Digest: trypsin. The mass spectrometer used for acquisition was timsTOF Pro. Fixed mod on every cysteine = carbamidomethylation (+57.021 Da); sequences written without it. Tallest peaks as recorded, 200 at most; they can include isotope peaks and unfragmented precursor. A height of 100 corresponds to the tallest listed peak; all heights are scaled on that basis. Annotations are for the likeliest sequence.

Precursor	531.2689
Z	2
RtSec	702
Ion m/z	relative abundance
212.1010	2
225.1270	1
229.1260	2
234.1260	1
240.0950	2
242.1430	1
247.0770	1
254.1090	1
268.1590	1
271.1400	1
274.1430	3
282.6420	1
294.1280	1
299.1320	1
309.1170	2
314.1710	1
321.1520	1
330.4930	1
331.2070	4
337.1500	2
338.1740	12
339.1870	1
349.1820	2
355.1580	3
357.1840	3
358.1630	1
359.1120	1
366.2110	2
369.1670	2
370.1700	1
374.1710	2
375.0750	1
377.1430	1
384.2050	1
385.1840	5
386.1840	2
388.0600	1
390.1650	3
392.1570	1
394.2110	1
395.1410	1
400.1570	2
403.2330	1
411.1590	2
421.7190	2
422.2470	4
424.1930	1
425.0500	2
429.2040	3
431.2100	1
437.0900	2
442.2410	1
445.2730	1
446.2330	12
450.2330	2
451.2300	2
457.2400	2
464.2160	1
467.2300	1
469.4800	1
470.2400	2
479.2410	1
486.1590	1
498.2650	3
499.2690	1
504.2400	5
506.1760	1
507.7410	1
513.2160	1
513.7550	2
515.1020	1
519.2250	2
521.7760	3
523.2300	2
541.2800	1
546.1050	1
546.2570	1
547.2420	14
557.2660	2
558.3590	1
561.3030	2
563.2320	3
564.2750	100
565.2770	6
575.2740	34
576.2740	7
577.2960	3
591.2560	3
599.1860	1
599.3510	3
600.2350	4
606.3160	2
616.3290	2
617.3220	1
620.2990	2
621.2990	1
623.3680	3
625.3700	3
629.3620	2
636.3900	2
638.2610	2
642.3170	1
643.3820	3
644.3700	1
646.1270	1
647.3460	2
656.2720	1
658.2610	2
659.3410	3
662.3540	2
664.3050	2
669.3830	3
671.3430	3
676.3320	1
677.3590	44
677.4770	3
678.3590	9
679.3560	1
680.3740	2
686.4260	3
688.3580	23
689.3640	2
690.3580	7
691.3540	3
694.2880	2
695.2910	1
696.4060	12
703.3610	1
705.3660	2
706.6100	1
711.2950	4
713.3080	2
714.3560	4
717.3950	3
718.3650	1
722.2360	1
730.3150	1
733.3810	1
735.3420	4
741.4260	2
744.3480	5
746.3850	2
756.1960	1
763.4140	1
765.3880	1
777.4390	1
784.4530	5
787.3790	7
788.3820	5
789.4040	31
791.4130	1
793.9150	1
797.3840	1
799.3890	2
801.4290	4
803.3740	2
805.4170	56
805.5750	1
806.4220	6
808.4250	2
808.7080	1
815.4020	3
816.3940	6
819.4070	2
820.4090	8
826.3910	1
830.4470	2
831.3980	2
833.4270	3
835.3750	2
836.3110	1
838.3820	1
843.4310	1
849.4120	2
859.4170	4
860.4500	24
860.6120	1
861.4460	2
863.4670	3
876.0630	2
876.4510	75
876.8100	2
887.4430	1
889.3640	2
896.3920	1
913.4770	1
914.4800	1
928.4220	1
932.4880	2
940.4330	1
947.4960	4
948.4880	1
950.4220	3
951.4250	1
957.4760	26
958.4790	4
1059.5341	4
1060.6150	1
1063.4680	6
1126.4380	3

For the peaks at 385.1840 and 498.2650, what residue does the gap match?
With a residue mass of 113.0841, leucine or isoleucine (L/I) matches the gap of 113.0810.

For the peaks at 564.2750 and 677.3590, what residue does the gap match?
Difference 113.0840, in line with leucine or isoleucine (L/I) (residue mass 113.0841).

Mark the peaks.
y4 (564.2750) | y4(2+) (282.6420) | y5 (677.3590) | y5(2+) (339.1870) | y6 (805.4170) | y7 (876.4510) | y8 (947.4960) | b4 (385.1840) | b5 (498.2650) | y2-17 (321.1520) | y6-18(2+) (394.2110) | b3-17 (240.0950) | a3 (229.1260) | a4 (357.1840) | int AAQ (271.1400) | int PEY (390.1650) | b4 M+1 (386.1840) | b5 M+1 (499.2690) | y4 M+1 (565.2770) | y5 M+1 (678.3590) | y5 M+2 (679.3560) | y6 M+1 (806.4220)

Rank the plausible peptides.
NAAQIPEYR
Chance of being right: 0.99

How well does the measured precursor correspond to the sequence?
The error is -6.5 ppm relative to the theoretical m/z of 531.2724.

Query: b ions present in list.
b4 and b5.